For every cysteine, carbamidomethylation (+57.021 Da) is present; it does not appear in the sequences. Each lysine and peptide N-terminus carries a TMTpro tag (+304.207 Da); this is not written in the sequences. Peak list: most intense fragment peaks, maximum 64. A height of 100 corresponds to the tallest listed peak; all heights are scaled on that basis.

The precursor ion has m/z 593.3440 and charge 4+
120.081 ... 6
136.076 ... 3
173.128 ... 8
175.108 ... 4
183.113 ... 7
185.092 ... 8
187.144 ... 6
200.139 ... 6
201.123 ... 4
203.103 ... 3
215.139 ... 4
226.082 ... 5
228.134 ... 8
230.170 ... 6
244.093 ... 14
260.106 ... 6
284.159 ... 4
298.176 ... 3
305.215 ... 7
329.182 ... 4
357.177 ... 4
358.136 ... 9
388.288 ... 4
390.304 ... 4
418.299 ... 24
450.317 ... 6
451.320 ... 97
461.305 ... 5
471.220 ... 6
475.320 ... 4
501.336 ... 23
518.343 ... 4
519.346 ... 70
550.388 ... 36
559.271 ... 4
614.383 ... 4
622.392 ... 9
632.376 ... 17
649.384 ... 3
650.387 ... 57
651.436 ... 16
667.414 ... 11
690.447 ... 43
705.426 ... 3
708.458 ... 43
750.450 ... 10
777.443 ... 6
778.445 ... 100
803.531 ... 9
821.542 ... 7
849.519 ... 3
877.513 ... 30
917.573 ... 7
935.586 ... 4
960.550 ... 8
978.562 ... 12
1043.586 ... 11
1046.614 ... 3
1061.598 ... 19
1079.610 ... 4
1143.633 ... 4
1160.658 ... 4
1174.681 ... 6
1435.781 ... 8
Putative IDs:
  LTMQVTTLNENLGTVK (confidence 99%)
Chemical formula: C91[13C]14H182N22[15N]4O32S; Precursor mass error: -0.7 ppm; Intensity explained: 90%; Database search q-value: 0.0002; Protein match: Early endosome antigen 1 (Eea1, A0A8I6AIN6); Protein positions: 1386-1401; Taxon: Rattus norvegicus; Stretches of unproven order: L8-E10
Peaks accounted for:
451.320: y1
550.388: y2
651.436: y3
708.458: y4
821.542: y5
935.586: y6
418.299: b1
519.346: b2
650.387: b3
778.445: b4
877.513: b5
978.562: b6
1079.610: b7
1435.781: b10
690.447: y4-H2O
803.531: y5-H2O
917.573: y6-H2O
1046.614: y7-H2O
1160.658: y8-H2O
501.336: b2-H2O
632.376: b3-H2O
960.550: b6-H2O
1061.598: b7-H2O
1174.681: b8-H2O
390.304: a1
622.392: a3
750.450: a4
849.519: a5
173.128: int. VT-CO
175.108: int. TT-CO
183.113: int. VT-H2O
185.092: int. TT-H2O
187.144: int. TL-CO
200.139: int. QV-CO
201.123: int. VT
203.103: int. TT
215.139: int. TL
226.082: int. NE-H2O
228.134: int. QV
244.093: int. NE
260.106: int. MQ
329.182: int. QVT
357.177: int. LNE
358.136: int. NEN
471.220: int. LNEN
305.215: tag ion

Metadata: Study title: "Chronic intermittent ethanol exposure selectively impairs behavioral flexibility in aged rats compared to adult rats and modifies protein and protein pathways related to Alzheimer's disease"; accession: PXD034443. Species: Rattus norvegicus. Conditions of this sample: material: hippocampus; time: young adult (8 weeks old at start); tmt mix: ethanol gavage and water gavage rats; fraction: 12. Digest: trypsin. The data come from Q Exactive HF.